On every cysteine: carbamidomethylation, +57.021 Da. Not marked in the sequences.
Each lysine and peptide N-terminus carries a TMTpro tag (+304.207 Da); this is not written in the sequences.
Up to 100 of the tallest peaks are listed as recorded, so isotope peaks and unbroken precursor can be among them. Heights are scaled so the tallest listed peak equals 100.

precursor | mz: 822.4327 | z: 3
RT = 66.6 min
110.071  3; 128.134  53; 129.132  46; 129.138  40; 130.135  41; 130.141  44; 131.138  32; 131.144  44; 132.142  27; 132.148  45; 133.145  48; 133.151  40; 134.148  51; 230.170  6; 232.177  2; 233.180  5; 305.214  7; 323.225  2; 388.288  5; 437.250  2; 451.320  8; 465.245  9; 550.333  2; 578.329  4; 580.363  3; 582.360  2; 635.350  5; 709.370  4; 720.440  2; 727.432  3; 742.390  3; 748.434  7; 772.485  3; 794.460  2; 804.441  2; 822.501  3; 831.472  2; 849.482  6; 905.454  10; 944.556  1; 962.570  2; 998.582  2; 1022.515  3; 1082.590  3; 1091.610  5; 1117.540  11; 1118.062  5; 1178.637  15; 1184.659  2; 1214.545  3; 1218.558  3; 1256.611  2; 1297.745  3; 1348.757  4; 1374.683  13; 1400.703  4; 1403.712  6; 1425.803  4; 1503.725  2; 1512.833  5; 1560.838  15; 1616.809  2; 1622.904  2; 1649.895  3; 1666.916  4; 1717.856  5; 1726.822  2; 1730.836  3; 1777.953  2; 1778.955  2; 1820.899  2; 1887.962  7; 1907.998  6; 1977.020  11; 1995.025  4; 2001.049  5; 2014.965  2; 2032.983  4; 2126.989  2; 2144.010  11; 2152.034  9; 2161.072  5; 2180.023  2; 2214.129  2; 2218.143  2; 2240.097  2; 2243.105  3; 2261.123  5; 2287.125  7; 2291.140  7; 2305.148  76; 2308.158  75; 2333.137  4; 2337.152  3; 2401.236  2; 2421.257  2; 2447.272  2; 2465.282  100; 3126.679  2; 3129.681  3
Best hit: CIGITIETRPDYCMK (confident)
Molecular formula: C94[13C]14H179N23[15N]4O31S3
Precursor mass error: -0.4 ppm
Explained intensity: 67%
Bonds covered: 12 of 14
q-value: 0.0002
Observed mass: 2464.276 Da
Order taken from the database: T8-R9, P10-D11
Ion assignments: 128.13 tag reporter, 129.13 tag reporter, 129.14 tag reporter, 130.14 tag reporter, 130.14 tag reporter, 131.14 tag reporter, 131.14 tag reporter, 132.14 tag reporter, 132.15 tag reporter, 133.15 tag reporter, 133.15 tag reporter, 134.15 tag reporter, 305.21 cleaved tag, 437.25 a1, 451.32 y1, 465.25 b1, 550.33 a2, 578.33 b2, 582.36 y2, 635.35 b3, 720.44 a4, 742.39 y3, 748.43 b4, 831.47 b5-H2O, 849.48 b5, 905.45 y4, 944.56 b6-H2O, 962.57 b6, 1091.61 b7, 1117.54 y6, 1256.61 y7-NH3, 1348.76 b9, 1374.68 y8, 1503.73 y9, 1560.84 b11, 1616.81 y10, 1717.86 y11, 1887.96 y13, 2001.05 y14, 2014.97 b14, 2465.28 precursor

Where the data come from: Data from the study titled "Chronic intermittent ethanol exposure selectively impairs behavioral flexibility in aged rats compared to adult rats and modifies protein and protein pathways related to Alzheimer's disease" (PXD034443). The sample originates from Rattus norvegicus. Experimental condition: material: hippocampus; time: aged (70 weeks old at start); tmt mix: ethanol gavage and water gavage rats; fraction: 8. Digest: trypsin. The spectra were recorded on Q Exactive HF.